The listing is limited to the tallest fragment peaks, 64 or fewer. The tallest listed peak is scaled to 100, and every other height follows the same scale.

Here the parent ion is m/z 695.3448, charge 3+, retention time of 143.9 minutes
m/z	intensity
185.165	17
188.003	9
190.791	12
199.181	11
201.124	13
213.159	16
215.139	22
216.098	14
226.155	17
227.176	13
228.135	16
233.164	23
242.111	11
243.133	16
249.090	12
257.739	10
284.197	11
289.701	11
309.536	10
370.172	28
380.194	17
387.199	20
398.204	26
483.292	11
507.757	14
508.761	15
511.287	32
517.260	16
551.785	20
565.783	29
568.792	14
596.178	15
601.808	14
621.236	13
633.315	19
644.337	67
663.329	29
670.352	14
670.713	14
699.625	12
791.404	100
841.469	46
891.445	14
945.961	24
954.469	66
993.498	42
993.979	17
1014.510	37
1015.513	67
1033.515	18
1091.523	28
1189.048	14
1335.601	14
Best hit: PPKGQQLEDHYFGSIPDR
Confidence: probable, 90%
Competing matches: -
Modifications: none
Matched intensity: 34%
Source protein: Glutamine synthetase (glnA, Q8KCK4)
Position in protein: 231-248
Precursor neutral mass: 2083.013 Da
Residues the ladder does not order: P2-L7, E8-D9, G13-I15, P16-R18
Interpreted peaks: 387.199 = y3 | 644.337 = y6 | 791.404 = y7 | 954.469 = y8 | 1091.523 = y9 | 1335.601 = y11 | 993.979 = y17²⁺ | 993.498 = b9 | 565.783 = b10²⁺ | 370.172 = y3-NH3

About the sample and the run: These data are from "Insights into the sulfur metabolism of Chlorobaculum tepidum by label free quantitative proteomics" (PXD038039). The sample was sourced from Chlorobaculum tepidum TLS. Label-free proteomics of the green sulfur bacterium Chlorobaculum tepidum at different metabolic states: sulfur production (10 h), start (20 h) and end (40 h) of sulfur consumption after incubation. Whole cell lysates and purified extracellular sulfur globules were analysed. Sample details: material: whole cell lysate; time: 40 hours post incubation. Digested with trypsin. The spectra were recorded with HCD fragmentation.